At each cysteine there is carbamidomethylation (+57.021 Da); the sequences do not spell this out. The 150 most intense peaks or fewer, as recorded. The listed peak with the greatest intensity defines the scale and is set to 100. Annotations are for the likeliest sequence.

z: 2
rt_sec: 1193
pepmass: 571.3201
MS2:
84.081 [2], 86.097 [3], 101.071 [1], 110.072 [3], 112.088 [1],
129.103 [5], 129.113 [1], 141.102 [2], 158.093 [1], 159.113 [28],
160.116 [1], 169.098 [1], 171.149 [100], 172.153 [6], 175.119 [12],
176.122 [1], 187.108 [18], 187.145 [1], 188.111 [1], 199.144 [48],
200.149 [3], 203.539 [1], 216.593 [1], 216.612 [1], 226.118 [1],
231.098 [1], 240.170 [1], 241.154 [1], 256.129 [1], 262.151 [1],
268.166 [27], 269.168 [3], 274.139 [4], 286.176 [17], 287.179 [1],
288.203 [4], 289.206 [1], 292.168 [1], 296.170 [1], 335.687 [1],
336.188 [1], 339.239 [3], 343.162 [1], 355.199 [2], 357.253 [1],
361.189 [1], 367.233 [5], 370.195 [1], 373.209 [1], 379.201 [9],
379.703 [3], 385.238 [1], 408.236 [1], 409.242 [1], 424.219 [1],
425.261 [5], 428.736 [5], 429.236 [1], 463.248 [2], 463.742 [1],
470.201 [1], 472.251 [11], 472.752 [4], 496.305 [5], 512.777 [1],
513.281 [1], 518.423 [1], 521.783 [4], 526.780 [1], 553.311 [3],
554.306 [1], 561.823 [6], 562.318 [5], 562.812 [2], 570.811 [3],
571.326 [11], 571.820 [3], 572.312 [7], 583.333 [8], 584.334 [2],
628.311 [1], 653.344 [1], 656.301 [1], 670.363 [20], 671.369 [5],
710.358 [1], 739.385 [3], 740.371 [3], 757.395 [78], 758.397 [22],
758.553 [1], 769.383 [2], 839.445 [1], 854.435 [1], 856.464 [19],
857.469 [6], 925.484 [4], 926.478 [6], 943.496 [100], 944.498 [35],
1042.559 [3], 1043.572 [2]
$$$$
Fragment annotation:
ion	m/z
imm. L/I	86.097
imm. H	110.072
imm. R-NH3	112.088
imm. R	129.113
y1-NH3	158.093
internal-VS-CO	159.113
internal-VS-CO isotope	160.116
internal-VS-H2O	169.098
a2	171.149
a2 isotope	172.153
y1	175.119
y1 isotope	176.122
internal-VS	187.108
internal-VS isotope	188.111
b2	199.144
b2 isotope	200.149
internal-SVS-H2O	256.129
b3-H2O	268.166
b3-H2O isotope	269.168
internal-SVS	274.139
b3	286.176
b3 isotope	287.179
y2	288.203
y2 isotope	289.206
y5 2+	292.168
y6 2+	335.687
y6 2+ isotope	336.188
b4-H2O	367.233
y7-H2O 2+	370.195
internal-VSVS	373.209
y7 2+	379.201
y7 2+ isotope	379.703
y3-NH3	408.236
y3	425.261
y8 2+	428.736
y8 2+ isotope	429.236
y9-H2O 2+	463.248
y9-NH3 2+	463.742
y9 2+	472.251
y9 2+ isotope	472.752
y10-H2O 2+	512.777
y10-H2O 2+ isotope	513.281
y10 2+	521.783
prec-H2O 2+	562.318
prec-NH3 2+	562.812
y5	583.333
y5 isotope	584.334
y6	670.363
y6 isotope	671.369
y7-H2O	739.385
y7-NH3	740.371
y7	757.395
y7 isotope	758.397
y8-NH3	839.445
b9	854.435
y8	856.464
y8 isotope	857.469
y9-H2O	925.484
y9	943.496
y9 isotope	944.498
y10	1042.559
Shortlist: {"VVSVSSSAHLR": "secure, 99%"}
Mods: none
Explained intensity: 89%
Backbone bonds with an ion: 9 of 10
Protein: Probable oxidoreductase (FRAAL3850, Q0RJ22)
Protein's organism: Frankia alni
Measured neutral mass: 1140.626 Da
Order not shown by the fragments: S7-A8

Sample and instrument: Organism: Frankia alni ACN14a. Sample conditions: strain: ACN14a. The digest was prepared with trypsin. Instrument for these spectra: Q Exactive.